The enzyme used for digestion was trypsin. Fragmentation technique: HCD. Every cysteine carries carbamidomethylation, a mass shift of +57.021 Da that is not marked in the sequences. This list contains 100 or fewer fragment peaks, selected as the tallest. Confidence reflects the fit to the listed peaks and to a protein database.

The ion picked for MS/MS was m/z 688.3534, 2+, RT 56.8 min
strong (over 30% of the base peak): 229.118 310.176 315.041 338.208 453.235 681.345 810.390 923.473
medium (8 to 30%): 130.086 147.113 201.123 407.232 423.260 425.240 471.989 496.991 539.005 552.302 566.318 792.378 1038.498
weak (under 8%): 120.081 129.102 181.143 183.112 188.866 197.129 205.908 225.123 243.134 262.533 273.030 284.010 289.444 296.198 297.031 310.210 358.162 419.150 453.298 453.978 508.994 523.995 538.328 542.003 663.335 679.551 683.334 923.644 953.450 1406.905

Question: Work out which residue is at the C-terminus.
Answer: K = lysine.

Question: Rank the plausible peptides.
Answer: [Gln->pyro-Glu]-QILDLEEEIYK, 0.99

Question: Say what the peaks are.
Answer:
y1-18 129.10
y1-17 130.09
y1 147.11
a2 197.13
internal LD-28 201.12
b2 225.12
internal LD 229.12
internal LE 243.13
y2 310.18
a3 310.21
b3 338.21
internal DLE 358.16
y3 423.26
a4 425.24
b4 453.24
y4 552.30
b5 566.32
y5-18 663.34
y5 681.35
y6-18 792.38
y6 810.39
y7 923.47
b8 953.45
y8 1038.50

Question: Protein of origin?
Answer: Cilia- and flagella- associated protein 210 (CFAP210, Q0VFZ6), residues 120 to 130.

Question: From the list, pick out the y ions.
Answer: y1, y2, y3, y4, y5, y6, y7 and y8.

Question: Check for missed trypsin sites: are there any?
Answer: The peptide contains none.

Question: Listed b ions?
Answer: b2, b3, b4, b5 and b8.